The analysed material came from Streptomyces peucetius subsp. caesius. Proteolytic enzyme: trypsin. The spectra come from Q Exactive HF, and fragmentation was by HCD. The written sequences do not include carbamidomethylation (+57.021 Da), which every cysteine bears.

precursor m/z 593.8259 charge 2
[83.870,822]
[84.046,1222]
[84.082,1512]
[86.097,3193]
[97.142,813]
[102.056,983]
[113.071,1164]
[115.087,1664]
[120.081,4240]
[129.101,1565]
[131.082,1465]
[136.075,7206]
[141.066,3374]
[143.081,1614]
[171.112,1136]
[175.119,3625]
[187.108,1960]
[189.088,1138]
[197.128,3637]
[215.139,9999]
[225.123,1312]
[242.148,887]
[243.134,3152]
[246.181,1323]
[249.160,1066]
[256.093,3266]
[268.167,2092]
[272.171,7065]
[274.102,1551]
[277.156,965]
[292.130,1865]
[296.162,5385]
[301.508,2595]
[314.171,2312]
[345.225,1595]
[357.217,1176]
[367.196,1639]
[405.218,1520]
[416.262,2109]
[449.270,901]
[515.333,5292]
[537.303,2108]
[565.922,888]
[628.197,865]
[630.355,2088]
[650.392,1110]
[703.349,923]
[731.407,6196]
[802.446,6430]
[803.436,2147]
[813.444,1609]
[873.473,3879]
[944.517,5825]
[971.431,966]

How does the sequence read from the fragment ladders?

The neutral mass is 1185.637 Da for the 2+ precursor at m/z 593.8259.

y ladder (C-terminus first), start = water + proton (19.018):
y1 175.119: +156.101 = R
y3 345.225: +170.106 = a gap consistent with A + V, or G + L/I
y4 416.262: +71.037 = A
y5 515.333: +99.071 = V
y6 630.355: +115.022 = D
y7 731.407: +101.052 = T
y8 802.446: +71.039 = A
y9 873.473: +71.027 = A
y10 944.517: +71.044 = A
Last y -> MH+ (whole peptide): 242.13 = a gap consistent with E + L/I, or K + N

Starting from a proton (1.007), the b series reads from the N-terminus:
b2 243.134: +242.127 = a gap consistent with E + L/I, or K + N
b3 314.171: +71.037 = A

The steps fix <242.127>AAATDVA<170.106>R, where a mass stands for residues that they leave open.

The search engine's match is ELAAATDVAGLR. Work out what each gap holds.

EL weighs 242.127, for the gap of 242.127.
GL weighs 170.106, for the gap of 170.106.
Whole peptide: calculated 1185.635 Da, measured 1185.637.

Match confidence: 0.99
Marked peaks:
- 215.139: a2
- 802.446: y8
- 731.407: y7
- 944.517: y10
- 296.162: b3-H2O
- 515.333: y5
- 873.473: y9
- 175.119: y1
- 86.097: imm(L/I)
- 243.134: b2
- 314.171: b3
- 416.262: y4
- 630.355: y6
- 115.087: AA-CO internal
- 367.196: b4-H2O
- 143.081: AA internal
- 345.225: y3
- 225.123: b2-H2O
- 84.046: imm(E-H2O)
- 171.112: VA internal
- 102.056: a1
- 242.148: AGL internal